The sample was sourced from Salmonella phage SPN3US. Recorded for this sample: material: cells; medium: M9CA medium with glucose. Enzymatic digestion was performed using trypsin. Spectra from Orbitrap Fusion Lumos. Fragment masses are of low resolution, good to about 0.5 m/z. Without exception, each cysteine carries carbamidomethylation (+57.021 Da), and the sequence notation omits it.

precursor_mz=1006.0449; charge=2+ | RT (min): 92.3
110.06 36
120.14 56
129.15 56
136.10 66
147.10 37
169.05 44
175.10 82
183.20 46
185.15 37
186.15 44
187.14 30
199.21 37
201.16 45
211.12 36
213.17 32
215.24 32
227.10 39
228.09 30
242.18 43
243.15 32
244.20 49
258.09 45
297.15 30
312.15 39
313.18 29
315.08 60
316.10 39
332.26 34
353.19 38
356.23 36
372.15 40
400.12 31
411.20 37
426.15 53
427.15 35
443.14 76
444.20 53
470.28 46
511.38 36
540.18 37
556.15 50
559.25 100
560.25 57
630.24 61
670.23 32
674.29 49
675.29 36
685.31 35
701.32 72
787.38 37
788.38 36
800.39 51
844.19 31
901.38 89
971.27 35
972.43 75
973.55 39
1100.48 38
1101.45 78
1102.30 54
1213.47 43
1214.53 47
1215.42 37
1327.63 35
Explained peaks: 169.05 b2-NH3; 175.10 y1; 186.15 b2; 297.15 b3-H2O; 315.08 b3; 426.15 b4-NH3; 443.14 b4; 556.15 b5; 559.25 y4; 674.29 y5; 685.31 b6; 787.38 y6; 1100.48 y9
Putative peptide: ANEQIELLEALLDQQKR
Confidence in the match: 0.99
Modifications: none
Molecular formula: C86H147N25O30
Error: +0.3 ppm
Share of listed intensity explained: 24%
Cleavages seen: 10 of 16
Observed mass: 2010.075 Da